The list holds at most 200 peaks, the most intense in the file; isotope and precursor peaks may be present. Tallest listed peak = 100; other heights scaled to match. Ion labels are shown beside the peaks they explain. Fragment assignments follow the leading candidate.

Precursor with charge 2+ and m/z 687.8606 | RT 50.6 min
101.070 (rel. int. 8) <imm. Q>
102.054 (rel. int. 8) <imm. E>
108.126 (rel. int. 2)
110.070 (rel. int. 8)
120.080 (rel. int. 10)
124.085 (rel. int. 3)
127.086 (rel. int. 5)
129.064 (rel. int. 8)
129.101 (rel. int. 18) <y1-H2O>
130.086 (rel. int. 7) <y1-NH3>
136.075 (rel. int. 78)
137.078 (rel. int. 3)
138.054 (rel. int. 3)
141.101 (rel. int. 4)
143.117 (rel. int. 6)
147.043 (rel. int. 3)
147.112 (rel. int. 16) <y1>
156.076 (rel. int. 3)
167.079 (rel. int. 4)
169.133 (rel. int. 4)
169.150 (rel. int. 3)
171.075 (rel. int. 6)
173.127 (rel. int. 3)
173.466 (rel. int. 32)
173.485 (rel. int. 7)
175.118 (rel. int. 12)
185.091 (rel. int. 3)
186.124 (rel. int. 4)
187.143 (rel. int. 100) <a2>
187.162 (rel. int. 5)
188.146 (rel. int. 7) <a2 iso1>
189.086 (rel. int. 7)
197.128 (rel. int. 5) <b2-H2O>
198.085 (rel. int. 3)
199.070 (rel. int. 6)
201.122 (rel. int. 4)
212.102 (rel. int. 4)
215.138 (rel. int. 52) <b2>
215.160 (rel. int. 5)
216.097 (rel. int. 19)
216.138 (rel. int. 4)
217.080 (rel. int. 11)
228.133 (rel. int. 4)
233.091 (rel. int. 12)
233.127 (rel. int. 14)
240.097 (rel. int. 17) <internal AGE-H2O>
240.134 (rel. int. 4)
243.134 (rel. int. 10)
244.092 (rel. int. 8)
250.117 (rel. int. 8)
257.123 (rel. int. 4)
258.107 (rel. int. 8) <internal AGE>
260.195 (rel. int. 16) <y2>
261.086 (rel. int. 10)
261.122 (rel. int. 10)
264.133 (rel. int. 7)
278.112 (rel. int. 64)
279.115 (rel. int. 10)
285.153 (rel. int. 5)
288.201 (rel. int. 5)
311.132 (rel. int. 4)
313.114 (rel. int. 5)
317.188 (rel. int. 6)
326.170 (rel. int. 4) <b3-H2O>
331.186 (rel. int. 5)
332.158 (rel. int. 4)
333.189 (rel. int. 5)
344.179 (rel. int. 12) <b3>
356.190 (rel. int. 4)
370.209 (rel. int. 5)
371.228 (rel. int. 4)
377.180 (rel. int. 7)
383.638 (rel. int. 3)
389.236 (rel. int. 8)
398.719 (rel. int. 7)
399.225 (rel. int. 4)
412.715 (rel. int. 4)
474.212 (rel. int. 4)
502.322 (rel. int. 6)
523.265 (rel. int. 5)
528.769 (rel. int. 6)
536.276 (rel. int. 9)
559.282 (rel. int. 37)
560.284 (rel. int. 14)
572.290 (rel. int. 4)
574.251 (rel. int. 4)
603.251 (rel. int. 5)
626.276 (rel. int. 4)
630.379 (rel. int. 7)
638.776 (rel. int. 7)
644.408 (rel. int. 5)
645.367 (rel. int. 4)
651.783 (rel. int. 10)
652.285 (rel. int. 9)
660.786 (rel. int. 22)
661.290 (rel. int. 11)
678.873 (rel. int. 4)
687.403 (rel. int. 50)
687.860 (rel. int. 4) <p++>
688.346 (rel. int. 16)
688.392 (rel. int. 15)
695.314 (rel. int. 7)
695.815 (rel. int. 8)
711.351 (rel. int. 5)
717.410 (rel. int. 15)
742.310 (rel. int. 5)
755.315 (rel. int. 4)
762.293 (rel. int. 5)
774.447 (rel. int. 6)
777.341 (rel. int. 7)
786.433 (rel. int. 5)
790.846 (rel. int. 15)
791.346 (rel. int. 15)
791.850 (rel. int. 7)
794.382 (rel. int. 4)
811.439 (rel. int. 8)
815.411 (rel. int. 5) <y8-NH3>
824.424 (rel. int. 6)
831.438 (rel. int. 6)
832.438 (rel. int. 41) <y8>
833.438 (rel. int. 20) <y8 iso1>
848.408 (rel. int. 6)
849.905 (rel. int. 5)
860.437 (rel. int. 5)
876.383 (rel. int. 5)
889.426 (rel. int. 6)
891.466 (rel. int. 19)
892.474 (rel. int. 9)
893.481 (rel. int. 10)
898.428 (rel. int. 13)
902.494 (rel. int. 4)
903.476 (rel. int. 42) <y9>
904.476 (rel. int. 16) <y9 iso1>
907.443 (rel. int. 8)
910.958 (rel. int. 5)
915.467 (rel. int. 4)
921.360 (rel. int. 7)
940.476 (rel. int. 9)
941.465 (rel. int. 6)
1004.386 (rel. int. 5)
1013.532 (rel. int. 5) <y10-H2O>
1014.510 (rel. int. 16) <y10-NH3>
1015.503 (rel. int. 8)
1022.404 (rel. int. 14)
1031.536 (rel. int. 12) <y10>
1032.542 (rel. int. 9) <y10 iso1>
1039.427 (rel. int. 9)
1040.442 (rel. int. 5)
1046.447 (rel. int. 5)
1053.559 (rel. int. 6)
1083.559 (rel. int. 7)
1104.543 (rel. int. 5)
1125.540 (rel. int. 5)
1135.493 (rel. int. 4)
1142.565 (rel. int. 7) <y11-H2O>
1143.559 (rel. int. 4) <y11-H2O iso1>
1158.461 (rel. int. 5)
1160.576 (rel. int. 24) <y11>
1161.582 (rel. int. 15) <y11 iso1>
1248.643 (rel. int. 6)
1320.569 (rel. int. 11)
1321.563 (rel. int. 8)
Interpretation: TLEQAAGEDVTLK [very strong, 99%]
Mods: none
Molecular formula: C58H99N15O23
Calculated mass: 1373.7038 Da
Precursor error: +2.1 ppm
Intensity explained: 30%
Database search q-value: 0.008
Species: Labeo rohita

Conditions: Taxon: Labeo rohita. Recorded for this sample: material: intestine tissue; treatment: vehicle (PBS injection); time: 48 hours post infection. Enzyme: trypsin. The instrument in this experiment was Orbitrap Fusion; ions were fragmented by HCD.